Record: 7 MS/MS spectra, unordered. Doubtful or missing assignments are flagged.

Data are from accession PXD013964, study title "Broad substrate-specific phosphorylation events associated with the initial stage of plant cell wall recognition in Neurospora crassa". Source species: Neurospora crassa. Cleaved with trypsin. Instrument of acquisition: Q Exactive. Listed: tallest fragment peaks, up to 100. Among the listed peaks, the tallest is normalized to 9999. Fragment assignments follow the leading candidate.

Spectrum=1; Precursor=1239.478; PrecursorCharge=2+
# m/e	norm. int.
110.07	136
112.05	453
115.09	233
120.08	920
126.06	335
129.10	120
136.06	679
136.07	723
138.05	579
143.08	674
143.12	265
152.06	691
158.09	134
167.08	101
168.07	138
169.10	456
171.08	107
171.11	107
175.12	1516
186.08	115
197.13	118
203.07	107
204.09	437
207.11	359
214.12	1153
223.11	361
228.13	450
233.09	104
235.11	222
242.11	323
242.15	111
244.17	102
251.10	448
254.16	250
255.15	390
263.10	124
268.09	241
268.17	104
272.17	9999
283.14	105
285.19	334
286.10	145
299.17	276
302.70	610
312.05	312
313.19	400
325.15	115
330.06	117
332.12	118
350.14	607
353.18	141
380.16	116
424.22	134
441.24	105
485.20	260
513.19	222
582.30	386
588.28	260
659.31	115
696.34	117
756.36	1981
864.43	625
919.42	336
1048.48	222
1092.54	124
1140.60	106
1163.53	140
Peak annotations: 120.08 [immonium F] | 136.07 [immonium Y] | 158.09 [y1-NH3] | 169.10 [PA internal] | 175.12 [y1] | 203.07 [DS internal] | 207.11 [SF-CO internal] | 223.11 [a2] | 233.09 [b2-H2O] | 235.11 [SF internal] | 251.10 [b2] | 254.16 [y2-H2O] | 255.15 [y2-NH3] | 263.10 [FD internal] | 272.17 [y2] | 332.12 [SFD-H2O internal] | 350.14 [SFD internal] | 380.16 [b3-H2O] | 485.20 [PASND internal] | 513.19 [b4] | 588.28 [y5] | 659.31 [y6] | 756.36 [y7] | 919.42 [y8] | 1048.48 [y9]
Candidates, best first:
#1 YSFDSTASTS[+79.9663]ADDEYPASNDPR picked at isotope +2 0.35
#2 YSFDSTAS[+79.9663]TSADDEYPASNDPR picked at isotope +2 0.20
#3 YSFDSTAST[+79.9663]SADDEYPASNDPR picked at isotope +2 0.15
#4 YSFDST[+79.9663]ASTSADDEYPASNDPR picked at isotope +2 0.10
#5 other 0.20
Too few site-determining ions to place the modification firmly.

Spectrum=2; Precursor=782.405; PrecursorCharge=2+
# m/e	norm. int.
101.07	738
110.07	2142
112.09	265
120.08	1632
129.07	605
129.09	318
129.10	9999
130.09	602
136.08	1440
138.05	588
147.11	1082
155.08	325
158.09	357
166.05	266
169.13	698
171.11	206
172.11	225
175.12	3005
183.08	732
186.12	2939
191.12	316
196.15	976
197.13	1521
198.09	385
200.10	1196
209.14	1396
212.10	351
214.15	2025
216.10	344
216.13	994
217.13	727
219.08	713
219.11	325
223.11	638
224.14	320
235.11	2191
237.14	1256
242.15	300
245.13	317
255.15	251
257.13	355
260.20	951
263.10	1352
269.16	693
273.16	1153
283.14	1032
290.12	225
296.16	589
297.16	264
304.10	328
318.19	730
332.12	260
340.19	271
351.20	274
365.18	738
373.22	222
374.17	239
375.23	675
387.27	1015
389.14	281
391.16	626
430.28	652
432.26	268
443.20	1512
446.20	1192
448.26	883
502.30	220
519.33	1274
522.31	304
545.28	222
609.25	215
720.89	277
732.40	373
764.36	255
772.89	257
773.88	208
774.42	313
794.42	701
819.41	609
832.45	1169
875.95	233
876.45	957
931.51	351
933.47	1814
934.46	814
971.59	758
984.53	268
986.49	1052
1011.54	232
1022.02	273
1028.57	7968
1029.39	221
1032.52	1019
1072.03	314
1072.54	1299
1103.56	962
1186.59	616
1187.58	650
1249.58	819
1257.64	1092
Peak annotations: 101.07 [a1] | 112.09 [immonium R-NH3] | 158.09 [y1-NH3] | 175.12 [y1] | 214.15 [a2] | 224.14 [b2-H2O] | 242.15 [b2] | 296.16 [b3-NH3] | 387.27 [y3] | 443.20 [b4-NH3] | 502.30 [y4] | 732.40 [y6] | 772.89 [precursor-H2O²⁺] | 819.41 [y7] | 933.47 [y8] | 1032.52 [y9] | 1103.56 [y10] | 1257.64 [y12-CH4SO]
Candidates, best first:
#1 QIAM[+15.9949]AVNSTEDLVR picked at isotope +1 0.90

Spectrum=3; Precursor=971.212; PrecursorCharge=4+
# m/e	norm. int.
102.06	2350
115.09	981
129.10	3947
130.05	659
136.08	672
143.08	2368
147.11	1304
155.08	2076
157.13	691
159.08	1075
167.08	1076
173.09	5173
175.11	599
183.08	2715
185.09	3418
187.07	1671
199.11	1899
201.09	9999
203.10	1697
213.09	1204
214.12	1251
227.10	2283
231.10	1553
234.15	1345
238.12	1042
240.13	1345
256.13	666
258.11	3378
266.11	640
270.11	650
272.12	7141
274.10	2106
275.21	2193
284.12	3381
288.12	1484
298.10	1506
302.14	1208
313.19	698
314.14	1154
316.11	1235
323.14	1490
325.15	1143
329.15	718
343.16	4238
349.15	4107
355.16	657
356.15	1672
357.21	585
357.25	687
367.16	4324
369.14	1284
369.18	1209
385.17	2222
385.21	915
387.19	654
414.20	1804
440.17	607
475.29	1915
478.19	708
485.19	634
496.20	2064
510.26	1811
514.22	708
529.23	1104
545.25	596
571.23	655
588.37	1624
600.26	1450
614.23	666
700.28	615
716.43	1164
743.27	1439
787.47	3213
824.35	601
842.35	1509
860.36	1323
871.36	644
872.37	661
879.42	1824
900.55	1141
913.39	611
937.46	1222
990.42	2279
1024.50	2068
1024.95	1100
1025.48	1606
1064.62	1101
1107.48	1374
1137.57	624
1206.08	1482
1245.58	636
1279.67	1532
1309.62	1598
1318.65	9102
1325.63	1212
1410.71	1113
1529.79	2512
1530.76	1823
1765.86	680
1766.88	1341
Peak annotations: 102.06 [a1] | 129.10 [y1-H2O] | 136.08 [immonium Y] | 147.11 [y1] | 173.09 [a2] | 183.08 [b2-H2O] | 201.09 [b2] | 214.12 [AAA internal] | 258.11 [GEA internal] | 270.11 [TEG-H2O internal] | 272.12 [EAA internal] | 275.21 [y2] | 284.12 [b3-H2O] | 288.12 [TEG internal] | 298.10 [EGE-H2O internal] | 302.14 [b3] | 313.19 [LAQ internal] | 316.11 [EGE internal] | 329.15 [GEAA internal] | 343.16 [EAAA internal] | 356.15 [PEE internal] | 385.17 [b4-H2O] | 475.29 [y4] | 485.19 [PEEE internal] | 514.22 [b5-H2O] | 571.23 [b6-H2O] | 588.37 [y5] | 614.23 [PEEEE internal] | 700.28 [b7-H2O] | 716.43 [y6] | 743.27 [PEEEEE internal] | 787.47 [y7] | 842.35 [b9-H2O] | 860.36 [b9] | 879.42 [y22³⁺] | 900.55 [y8] | 913.39 [b10-H2O] | 1279.67 [y11] | 1309.62 [y22-H2O²⁺] | 1318.65 [y22²⁺] | 1410.71 [y24²⁺] | 1529.79 [y13]
Candidates, best first:
#1 EATTEGEAAAEAIPEEEEEKHVSYSEYLAQLAEKK picked at isotope +2 0.90

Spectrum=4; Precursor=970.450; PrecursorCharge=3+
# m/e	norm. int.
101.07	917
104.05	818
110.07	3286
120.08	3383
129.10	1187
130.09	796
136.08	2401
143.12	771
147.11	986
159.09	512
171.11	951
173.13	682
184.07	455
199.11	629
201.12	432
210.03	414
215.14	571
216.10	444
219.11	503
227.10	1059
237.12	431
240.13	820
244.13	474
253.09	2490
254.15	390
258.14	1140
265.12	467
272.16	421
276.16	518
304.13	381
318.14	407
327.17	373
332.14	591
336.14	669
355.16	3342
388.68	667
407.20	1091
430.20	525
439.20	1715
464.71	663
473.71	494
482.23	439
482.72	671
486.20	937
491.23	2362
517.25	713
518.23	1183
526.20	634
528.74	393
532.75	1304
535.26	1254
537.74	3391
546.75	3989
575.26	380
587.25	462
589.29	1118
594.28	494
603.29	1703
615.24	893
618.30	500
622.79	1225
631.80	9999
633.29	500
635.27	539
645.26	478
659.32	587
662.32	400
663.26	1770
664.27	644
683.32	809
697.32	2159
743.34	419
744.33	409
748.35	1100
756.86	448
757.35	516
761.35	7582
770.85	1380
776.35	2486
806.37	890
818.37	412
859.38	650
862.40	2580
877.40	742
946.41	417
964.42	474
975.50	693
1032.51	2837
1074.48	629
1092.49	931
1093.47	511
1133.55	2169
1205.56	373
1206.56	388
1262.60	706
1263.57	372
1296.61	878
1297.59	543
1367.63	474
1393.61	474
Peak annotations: 101.07 [immonium Q] | 104.05 [immonium M] | 110.07 [immonium H] | 120.08 [immonium F] | 129.10 [y1-H2O] | 130.09 [y1-NH3] | 136.08 [immonium Y] | 143.12 [IG-CO internal] | 147.11 [y1] | 159.09 [immonium W] | 171.11 [IG internal] | 199.11 [TP internal] | 215.14 [IT internal] | 216.10 [SQ internal] | 219.11 [FA internal] | 227.10 [PE internal] | 237.12 [YT-CO internal] | 253.09 [b2] | 254.15 [TGL-H2O internal] | 258.14 [y2-H2O] | 265.12 [YT internal] | 272.16 [TGL internal] | 276.16 [y2] | 332.14 [b5²⁺] | 355.16 [PEQ internal] | 388.68 [b6²⁺] | 407.20 [y3] | 430.20 [b7-H2O²⁺] | 439.20 [b7²⁺] | 473.71 [b8-H2O²⁺] | 482.72 [b8²⁺] | 486.20 [PEQM internal] | 517.25 [y4-H2O] | 518.23 [y4-NH3] | 526.20 [b4] | 535.26 [y4] | 537.74 [b9-H2O²⁺] | 546.75 [b9²⁺] | 594.28 [b10-H2O²⁺] | 603.29 [b10²⁺] | 615.24 [PEQME internal] | 622.79 [b11-H2O²⁺] | 631.80 [b11²⁺] | 635.27 [a5] | 645.26 [b5-H2O] | 663.26 [b5] | 697.32 [b12²⁺] | 743.34 [y6-H2O] | 744.33 [y6-NH3] | 748.35 [a6] | 761.35 [y6] | 770.85 [b13²⁺] | 776.35 [b6] | 806.37 [b14²⁺] | 859.38 [b7-H2O] | 862.40 [y7] | 877.40 [b7] | 946.41 [b8-H2O] | 964.42 [b8] | 975.50 [y8] | 1032.51 [y9] | 1074.48 [b9-H2O] | 1092.49 [b9] | 1133.55 [y10] | 1205.56 [b10] | 1206.56 [b10 13C] | 1262.60 [b11] | 1296.61 [y11] | 1393.61 [b12]
Candidates, best first:
#1 HDWSHITSQIGMFAYTGLTPEQMEK picked at isotope +2 0.99

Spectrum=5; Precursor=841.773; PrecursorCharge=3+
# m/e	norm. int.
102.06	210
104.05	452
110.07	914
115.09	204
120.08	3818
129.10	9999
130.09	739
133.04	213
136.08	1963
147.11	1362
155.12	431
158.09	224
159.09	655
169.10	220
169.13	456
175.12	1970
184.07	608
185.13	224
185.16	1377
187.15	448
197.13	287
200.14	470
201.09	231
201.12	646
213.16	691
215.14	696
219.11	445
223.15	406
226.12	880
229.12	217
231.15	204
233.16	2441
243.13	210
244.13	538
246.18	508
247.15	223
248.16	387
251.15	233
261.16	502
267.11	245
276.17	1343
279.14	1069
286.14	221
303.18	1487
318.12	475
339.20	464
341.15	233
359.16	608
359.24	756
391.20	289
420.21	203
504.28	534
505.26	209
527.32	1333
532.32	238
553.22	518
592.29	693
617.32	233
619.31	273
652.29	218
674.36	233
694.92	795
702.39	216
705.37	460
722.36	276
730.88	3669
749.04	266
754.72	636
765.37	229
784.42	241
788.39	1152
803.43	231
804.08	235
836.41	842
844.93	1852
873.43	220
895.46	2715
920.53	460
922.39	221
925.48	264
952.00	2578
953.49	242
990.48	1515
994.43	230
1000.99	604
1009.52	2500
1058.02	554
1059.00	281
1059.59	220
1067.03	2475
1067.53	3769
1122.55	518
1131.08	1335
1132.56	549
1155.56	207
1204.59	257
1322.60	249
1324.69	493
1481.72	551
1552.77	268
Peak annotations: 104.05 [immonium M] | 120.08 [immonium F] | 133.04 [immonium C(cam)] | 158.09 [y1-NH3] | 175.12 [y1] | 185.16 [LV-CO internal] | 187.15 [LT-CO internal] | 197.13 [LT-H2O internal] | 201.12 [LS internal] | 213.16 [LV internal] | 215.14 [LT internal] | 226.12 [PQ internal] | 229.12 [DL internal] | 233.16 [a2] | 244.13 [b4-NH3²⁺] | 261.16 [b2] | 276.17 [FK internal] | 318.12 [y2-NH3] | 339.20 [PQL internal] | 359.16 [KDD internal] | 391.20 [FKD internal] | 504.28 [b4] | 553.22 [y4] | 617.32 [y10²⁺] | 619.31 [b5] | 652.29 [y5] | 722.36 [y12-NH3²⁺] | 730.88 [y12²⁺] | 765.37 [y6] | 788.39 [y13²⁺] | 836.41 [y14-NH3²⁺] | 844.93 [y14²⁺] | 895.46 [y15²⁺] | 952.00 [y16²⁺] | 990.48 [y8] | 1000.99 [y17-NH3²⁺] | 1009.52 [y17²⁺] | 1058.02 [y18-H2O²⁺] | 1067.03 [y18²⁺] | 1067.53 [y18²⁺ 13C] | 1122.55 [y19-NH3²⁺] | 1131.08 [y19²⁺] | 1204.59 [y20²⁺]
Candidates, best first:
#1 IFKDDLTLDNLSRPQLVSMC[+57.0215]R picked at isotope +2 0.99

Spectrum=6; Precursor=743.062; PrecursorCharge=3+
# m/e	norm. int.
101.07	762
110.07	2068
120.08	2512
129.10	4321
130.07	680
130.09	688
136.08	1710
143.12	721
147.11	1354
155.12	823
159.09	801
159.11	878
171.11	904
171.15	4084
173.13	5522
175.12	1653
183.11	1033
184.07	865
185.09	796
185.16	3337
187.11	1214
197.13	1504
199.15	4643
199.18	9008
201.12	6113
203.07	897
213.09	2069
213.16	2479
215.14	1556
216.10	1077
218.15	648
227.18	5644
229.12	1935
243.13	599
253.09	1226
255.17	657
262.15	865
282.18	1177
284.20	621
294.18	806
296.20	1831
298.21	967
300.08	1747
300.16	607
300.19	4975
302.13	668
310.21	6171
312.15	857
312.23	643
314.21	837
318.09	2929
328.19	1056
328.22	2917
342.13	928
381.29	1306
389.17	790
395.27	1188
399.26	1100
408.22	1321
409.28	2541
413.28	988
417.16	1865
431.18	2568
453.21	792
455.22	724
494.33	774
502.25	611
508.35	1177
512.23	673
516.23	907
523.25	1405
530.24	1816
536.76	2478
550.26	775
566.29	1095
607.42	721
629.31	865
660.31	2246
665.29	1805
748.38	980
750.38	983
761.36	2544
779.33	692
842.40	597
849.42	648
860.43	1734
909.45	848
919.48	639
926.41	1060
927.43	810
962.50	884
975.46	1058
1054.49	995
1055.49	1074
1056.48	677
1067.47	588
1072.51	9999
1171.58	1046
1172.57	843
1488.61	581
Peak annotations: 110.07 [immonium H] | 120.08 [immonium F] | 129.10 [y1-H2O] | 130.09 [y1-NH3] | 147.11 [y1] | 199.18 [a2] | 227.18 [b2] | 282.18 [TVV-H2O internal] | 294.18 [y2] | 296.20 [LTV-H2O internal] | 298.21 [VVV internal] | 300.08 [DSD-H2O internal] | 300.19 [TVV internal] | 302.13 [SDV internal] | 310.21 [b3-H2O] | 312.15 [DVP internal] | 312.23 [VVI internal] | 314.21 [LTV internal] | 318.09 [DSD internal] | 328.19 [VID internal] | 328.22 [b3] | 399.26 [TVVV internal] | 408.22 [y3] | 409.28 [b4-H2O] | 413.28 [LTVV internal] | 417.16 [DSDV internal] | 431.18 [IDSD internal] | 453.21 [DVTH internal] | 508.35 [b5-H2O] | 523.25 [y4] | 536.76 [y9²⁺] | 550.26 [PDVTH internal] | 607.42 [b6-H2O] | 660.31 [y5] | 665.29 [PDVTHD internal] | 761.36 [y6] | 860.43 [y7] | 975.46 [y8] | 1054.49 [y9-H2O] | 1055.49 [y9-H2O 13C] | 1072.51 [y9] | 1171.58 [y10]
Candidates, best first:
#1 LLTVVVIDSDVPDVTHDNFK picked at isotope +1 0.99

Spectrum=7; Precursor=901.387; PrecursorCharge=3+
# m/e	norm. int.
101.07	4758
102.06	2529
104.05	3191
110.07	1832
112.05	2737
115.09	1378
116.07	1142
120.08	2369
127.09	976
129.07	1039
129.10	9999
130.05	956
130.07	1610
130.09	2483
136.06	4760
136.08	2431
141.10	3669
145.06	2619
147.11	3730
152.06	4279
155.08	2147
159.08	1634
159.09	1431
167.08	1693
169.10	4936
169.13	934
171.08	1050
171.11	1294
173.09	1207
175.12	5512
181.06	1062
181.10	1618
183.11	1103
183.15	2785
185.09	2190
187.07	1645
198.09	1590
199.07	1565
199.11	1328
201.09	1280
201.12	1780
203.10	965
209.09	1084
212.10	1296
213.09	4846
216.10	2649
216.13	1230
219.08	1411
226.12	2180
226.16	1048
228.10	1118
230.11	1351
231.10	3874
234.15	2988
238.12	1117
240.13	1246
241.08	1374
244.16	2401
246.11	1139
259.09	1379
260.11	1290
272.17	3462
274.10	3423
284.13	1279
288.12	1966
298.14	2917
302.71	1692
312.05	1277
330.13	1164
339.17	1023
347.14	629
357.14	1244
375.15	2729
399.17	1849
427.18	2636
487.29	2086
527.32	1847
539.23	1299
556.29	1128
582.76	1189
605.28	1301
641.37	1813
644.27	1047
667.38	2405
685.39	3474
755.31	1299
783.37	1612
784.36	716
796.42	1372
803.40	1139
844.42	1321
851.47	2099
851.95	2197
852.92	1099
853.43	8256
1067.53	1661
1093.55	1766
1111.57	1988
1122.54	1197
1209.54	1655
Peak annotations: 101.07 [immonium Q] | 102.06 [immonium E] | 104.05 [immonium M] | 129.10 [y1-H2O] | 130.09 [y1-NH3] | 145.06 [b2] | 147.11 [y1] | 159.09 [immonium W] | 201.12 [y4-NH3²⁺] | 216.13 [y2-H2O] | 234.15 [y2] | 246.11 [a3] | 274.10 [b3] | 288.12 [GET internal] | 298.14 [PAE internal] | 330.13 [AEE internal] | 347.14 [SMQ internal] | 357.14 [b4-H2O] | 375.15 [b4] | 399.17 [PDW internal] | 427.18 [PAEE internal] | 487.29 [y5-H3PO4] | 556.29 [y11-H3PO4²⁺] | 605.28 [y11²⁺] | 644.27 [PDWSAS internal] | 685.39 [y7-H3PO4] | 755.31 [b7-H2O] | 783.37 [y7] | 1111.57 [y11-H3PO4] | 1209.54 [y11]
Candidates, best first:
#1 SGETPDWSASMQSQPAEEPTS[+79.9663]ALSK picked at isotope +1 0.80
#2 other 0.20